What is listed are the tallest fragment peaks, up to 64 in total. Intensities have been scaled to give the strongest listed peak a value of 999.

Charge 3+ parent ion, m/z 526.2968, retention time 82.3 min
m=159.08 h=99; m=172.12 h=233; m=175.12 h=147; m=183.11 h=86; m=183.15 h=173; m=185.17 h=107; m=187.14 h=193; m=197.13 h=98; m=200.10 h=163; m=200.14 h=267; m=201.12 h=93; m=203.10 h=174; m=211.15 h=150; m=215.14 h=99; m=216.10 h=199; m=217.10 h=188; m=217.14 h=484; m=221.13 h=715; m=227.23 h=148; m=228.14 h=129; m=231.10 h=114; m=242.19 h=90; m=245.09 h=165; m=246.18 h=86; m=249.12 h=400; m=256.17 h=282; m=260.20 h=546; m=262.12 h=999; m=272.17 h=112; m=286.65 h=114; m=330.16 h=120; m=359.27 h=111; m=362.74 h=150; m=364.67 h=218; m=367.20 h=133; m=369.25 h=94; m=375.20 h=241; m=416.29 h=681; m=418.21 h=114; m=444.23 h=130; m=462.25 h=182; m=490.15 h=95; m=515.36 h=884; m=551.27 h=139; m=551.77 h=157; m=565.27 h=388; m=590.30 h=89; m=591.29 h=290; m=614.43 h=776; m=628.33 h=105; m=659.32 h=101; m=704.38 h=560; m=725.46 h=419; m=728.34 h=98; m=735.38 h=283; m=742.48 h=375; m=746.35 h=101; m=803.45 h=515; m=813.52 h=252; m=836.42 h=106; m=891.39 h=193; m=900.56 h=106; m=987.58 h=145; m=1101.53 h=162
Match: FNISQSSAQVVGVLK
Conf.: very strong, 99%
Precursor mass error: +4.1 ppm; Bonds covered: 11 of 14; Protein match: F-actin-capping protein subunit alpha (capza1b, Q6ZM50); Residues: 179-193; Species: Danio rerio; Residues whose order the peaks leave open: F1-N2, S4-Q5, L14-K15
Fragment annotation: 260.20 [y2], 359.27 [y3], 416.29 [y4], 515.36 [y5], 614.43 [y6], 742.48 [y7], 813.52 [y8], 900.56 [y9], 987.58 [y10], 262.12 [b2], 375.20 [b3], 590.30 [b5], 242.19 [y2-H2O], 725.46 [y7-NH3], 245.09 [b2-NH3], 444.23 [b4-H2O], 659.32 [b6-H2O], 746.35 [b7-H2O], 256.17 [internal-VVG], 369.25 [internal-VGVL]
Probably co-isolated: AKLEADLTGLFNER (3+), giving 175.12 [y1], 200.14 [b2], 418.21 [y3], 565.27 [y4], 628.33 [b6], 735.38 [y6], 836.42 [y7]

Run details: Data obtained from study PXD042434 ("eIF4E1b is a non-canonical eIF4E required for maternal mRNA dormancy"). Source organism: Danio rerio. Proteins were digested with trypsin. Acquired with HCD fragmentation.